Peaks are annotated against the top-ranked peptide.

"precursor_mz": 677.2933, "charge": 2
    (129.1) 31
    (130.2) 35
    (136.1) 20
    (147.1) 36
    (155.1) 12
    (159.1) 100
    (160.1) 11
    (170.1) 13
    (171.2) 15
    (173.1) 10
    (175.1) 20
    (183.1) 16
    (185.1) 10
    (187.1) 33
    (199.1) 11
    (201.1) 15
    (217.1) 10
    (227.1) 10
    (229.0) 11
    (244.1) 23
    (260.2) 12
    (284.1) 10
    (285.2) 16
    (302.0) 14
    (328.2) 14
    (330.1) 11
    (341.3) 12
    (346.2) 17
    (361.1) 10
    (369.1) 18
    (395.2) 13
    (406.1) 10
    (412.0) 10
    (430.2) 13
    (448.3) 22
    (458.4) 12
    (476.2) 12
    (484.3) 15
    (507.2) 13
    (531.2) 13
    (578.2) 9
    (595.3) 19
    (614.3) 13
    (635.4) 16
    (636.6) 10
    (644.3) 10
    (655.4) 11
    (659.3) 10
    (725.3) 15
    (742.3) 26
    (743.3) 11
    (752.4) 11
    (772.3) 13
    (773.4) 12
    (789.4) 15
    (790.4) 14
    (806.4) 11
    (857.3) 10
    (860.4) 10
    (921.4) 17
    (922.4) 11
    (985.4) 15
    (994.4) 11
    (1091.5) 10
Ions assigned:
y1 +K: 147.1
y2 +L: 260.2
y4 +ST: 448.3
y5 +M[Oxidation]: 595.3
y6 +M[Oxidation]: 742.3
y8 +DQ: 985.4
b2 +[Gln->pyro-Glu]-QA: 183.1
b3 +W: 369.1
y1-H2O: 129.1
y1-NH3: 130.2
y4-H2O: 430.2
y6-NH3: 725.3
a2: 155.1
b4 or y8-H2O++: 484.3
immonium W: 159.1
y6 isotope: 743.3
Interpretation: [Gln->pyro-Glu]-QAWDQM[Oxidation]M[Oxidation]STLK (0.99)
Modifications: cyclisation to pyroglutamate on the N-terminus, oxidation on M6 and oxidation on M7; Precursor error: -1.5 ppm; Share of listed intensity explained: 39%; Protein match: Myb-binding protein 1A (Mybbp1a, Q7TPV4); Precursor neutral mass: 1352.572 Da

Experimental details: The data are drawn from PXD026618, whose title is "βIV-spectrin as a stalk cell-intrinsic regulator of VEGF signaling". Species: Mus musculus. Sample details: material: endothelial cells. MS/MS acquired on Orbitrap Fusion Lumos. Fragment masses are of low resolution, good to about 0.5 m/z.